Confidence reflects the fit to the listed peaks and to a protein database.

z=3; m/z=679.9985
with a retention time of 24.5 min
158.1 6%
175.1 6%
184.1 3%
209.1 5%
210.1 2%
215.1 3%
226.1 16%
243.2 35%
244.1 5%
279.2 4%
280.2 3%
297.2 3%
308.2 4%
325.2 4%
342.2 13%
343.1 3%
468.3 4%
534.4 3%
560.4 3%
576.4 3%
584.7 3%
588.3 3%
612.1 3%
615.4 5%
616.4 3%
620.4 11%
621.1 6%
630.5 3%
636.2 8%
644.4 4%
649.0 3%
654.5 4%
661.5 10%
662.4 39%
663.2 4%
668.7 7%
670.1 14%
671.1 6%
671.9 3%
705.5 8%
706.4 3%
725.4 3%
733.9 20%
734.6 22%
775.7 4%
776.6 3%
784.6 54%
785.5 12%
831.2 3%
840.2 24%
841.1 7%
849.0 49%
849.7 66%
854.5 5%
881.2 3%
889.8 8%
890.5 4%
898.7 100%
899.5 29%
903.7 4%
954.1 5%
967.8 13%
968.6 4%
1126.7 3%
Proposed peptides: {"NQVETGAVAQGEAEGEHRR": "99%"}
Intensity explained: 51%
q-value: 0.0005
Protein: Kinetoplast-associated protein, putative (Tb08.10K10.440, Q57YV4)
Residues: 361-379
Organism: Trypanosoma brucei
Observed mass: 2036.974 Da
Interpreted peaks: 158.1 (y1-NH3) | 175.1 (y1) | 215.1 (a2) | 226.1 (b2-NH3) | 243.2 (b2) | 325.2 (b3-NH3) | 342.2 (b3) | 468.3 (y3) | 620.4 (y11++) | 654.5 (y5) | 670.1 (y12++) | 705.5 (y13++) | 733.9 (y14++) | 784.6 (y15++) | 840.2 (y16-H2O++) | 849.0 (y16++) | 898.7 (y17++)

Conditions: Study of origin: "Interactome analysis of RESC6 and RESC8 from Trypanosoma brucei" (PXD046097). Biological source: Trypanosoma brucei. Sample details: strain: procyclic form 29-13; material: mitochondrial extract; extract: streptavidin pulldown of biotinylated proteins; genotype: RESC6-TurboID, RESC14 RNAi. The protease here was trypsin. The fragmentation method was HCD, and the measurements were made on Orbitrap Fusion Lumos. Fragment tolerance: 0.5 m/z.